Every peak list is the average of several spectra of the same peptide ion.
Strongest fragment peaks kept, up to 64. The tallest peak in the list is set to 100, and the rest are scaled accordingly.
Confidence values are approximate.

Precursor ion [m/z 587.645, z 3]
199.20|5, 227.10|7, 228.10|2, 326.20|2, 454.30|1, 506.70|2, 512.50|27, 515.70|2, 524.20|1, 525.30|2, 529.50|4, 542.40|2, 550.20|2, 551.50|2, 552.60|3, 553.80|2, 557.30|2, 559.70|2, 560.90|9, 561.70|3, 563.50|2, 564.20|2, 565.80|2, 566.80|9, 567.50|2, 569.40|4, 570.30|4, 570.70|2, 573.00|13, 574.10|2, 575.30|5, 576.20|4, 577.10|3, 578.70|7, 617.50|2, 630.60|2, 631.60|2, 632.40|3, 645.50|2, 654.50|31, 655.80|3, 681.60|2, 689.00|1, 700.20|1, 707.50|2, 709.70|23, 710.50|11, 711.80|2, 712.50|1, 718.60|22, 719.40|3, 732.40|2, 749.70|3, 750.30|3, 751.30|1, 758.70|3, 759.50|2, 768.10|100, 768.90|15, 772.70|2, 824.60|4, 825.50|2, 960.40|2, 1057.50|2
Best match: LLVQYSPIDTFAEHK
Confidence: 0.99
Modified residues: none | Chemical formula: C82H125N19O24 | Bonds covered: 8 of 14 | Organism: Schizosaccharomyces pombe | Residues the ladder does not order: P7-D9, F11-K15
Explained peaks:
199.20|5 <a2>, 227.10|7 <b2>, 228.10|2 <?>, 326.20|2 <?>, 454.30|1 <?>, 506.70|2 <?>, 512.50|27 <y13+++>, 515.70|2 <?>, 524.20|1 <?>, 525.30|2 <?>, 529.50|4 <y9++>, 542.40|2 <?>, 550.20|2 <y14+++>, 551.50|2 <?>, 552.60|3 <?>, 553.80|2 <?>, 557.30|2 <?>, 559.70|2 <?>, 560.90|9 <?>, 561.70|3 <?>, 563.50|2 <?>, 564.20|2 <?>, 565.80|2 <b10++>, 566.80|9 <?>, 567.50|2 <?>, 569.40|4 <?>, 570.30|4 <?>, 570.70|2 <?>, 573.00|13 <y10++>, 574.10|2 <?>, 575.30|5 <?>, 576.20|4 <?>, 577.10|3 <?>, 578.70|7 <?>, 617.50|2 <?>, 630.60|2 <?>, 631.60|2 <?>, 632.40|3 <?>, 645.50|2 <y11-H2O++>, 654.50|31 <y11++>, 655.80|3 <?>, 681.60|2 <?>, 689.00|1 <?>, 700.20|1 <?>, 707.50|2 <?>, 709.70|23 <y12-H2O++ or y12-NH3++>, 710.50|11 <?>, 711.80|2 <?>, 712.50|1 <?>, 718.60|22 <y12++>, 719.40|3 <?>, 732.40|2 <y6>, 749.70|3 <?>, 750.30|3 <?>, 751.30|1 <?>, 758.70|3 <?>, 759.50|2 <?>, 768.10|100 <y13++>, 768.90|15 <?>, 772.70|2 <?>, 824.60|4 <y14++>, 825.50|2 <?>, 960.40|2 <?>, 1057.50|2 <?>

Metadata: Sampled organism(s): Schizosaccharomyces pombe. MS/MS fragmentation: CID. Fragment masses are of low resolution, good to about 0.5 m/z.